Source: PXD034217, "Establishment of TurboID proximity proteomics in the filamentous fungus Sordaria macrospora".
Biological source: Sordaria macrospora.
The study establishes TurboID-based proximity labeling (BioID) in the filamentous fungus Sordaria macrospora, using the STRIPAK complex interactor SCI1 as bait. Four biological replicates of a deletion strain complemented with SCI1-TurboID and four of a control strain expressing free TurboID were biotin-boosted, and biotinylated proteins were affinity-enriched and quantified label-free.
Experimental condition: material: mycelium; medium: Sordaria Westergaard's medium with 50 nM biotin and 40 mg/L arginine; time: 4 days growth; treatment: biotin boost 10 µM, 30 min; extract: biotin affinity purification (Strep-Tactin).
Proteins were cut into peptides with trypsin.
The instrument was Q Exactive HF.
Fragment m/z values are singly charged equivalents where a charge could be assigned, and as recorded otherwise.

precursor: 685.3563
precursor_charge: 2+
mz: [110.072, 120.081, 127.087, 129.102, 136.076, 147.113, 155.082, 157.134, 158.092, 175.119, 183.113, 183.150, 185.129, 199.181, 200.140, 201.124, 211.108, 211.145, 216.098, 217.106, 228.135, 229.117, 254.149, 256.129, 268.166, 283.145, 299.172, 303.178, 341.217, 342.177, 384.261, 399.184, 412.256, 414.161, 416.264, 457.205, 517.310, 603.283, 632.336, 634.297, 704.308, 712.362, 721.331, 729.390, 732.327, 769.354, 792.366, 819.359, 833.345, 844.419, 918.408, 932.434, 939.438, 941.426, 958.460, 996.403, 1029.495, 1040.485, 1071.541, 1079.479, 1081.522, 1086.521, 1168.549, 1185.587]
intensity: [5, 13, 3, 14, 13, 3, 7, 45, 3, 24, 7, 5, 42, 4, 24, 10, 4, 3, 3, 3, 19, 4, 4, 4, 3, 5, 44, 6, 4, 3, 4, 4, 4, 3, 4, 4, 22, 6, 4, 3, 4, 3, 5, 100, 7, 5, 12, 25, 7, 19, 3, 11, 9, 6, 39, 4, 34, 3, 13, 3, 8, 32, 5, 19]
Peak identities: 729.390 (y6); 157.134 (a2); 299.172 (b3); 185.129 (b2); 958.460 (y8); 175.119 (y1); 200.140 (int(IN-CO)); 517.310 (y4); 228.135 (int(IN)); 844.419 (y7); 1185.587 (y10); 1071.541 (y9); 303.178 (y2); 941.426 (y8-NH3); 341.217 (int(INL)); 384.261 (a4); 416.264 (y3); 457.205 (int(NLND)); 632.336 (y5); 412.256 (b4); 712.362 (y6-NH3); 158.092 (y1-NH3); 342.177 (int(NLN))
Possible sequences:
#1 AINLNDPDTLQR (99%)
Elemental formula: C57H96N18O21 | Monoisotopic mass: 1368.6997 Da | Intensity explained: 60% | Bonds covered: 10 of 11 | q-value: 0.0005 | Protein match: Eukaryotic translation initiation factor 3 subunit A (TIF32, A0A8S8ZVP5) | Species: Sordaria macrospora | Observed mass: 1368.698 Da | Peptide ends: one end was not made by the enzyme | Order not fixed by the main ion series: A1-I2